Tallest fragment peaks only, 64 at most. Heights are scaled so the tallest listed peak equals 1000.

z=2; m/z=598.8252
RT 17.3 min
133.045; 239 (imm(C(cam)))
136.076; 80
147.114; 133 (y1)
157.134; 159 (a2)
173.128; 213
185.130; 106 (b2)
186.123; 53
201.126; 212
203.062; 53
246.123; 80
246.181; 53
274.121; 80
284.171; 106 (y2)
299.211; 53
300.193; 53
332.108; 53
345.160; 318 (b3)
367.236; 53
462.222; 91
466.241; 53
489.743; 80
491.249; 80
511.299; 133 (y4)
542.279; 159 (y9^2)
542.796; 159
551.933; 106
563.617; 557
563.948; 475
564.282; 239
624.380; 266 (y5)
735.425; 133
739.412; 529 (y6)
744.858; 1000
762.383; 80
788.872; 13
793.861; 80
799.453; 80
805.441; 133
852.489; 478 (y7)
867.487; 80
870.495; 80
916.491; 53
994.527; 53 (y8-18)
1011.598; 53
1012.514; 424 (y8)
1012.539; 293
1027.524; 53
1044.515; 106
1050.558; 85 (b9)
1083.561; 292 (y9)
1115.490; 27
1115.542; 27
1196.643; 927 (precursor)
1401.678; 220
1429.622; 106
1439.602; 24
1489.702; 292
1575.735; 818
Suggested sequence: IAC(cam)LDINLHK (99%)
Modifications: carbamidomethylation on C3 | Calculated monoisotopic mass: 1195.6383 Da | Share of listed intensity explained: 40% | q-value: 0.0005 | Neutral mass: 1195.636 Da

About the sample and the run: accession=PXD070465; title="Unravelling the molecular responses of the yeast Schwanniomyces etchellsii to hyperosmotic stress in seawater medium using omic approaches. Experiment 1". Experimental condition: organism: Schwanniomyces etchellsii; strain: CECT 11406; material: yeast cells. Proteins were cut into peptides with trypsin. Data were collected on TripleTOF 6600+.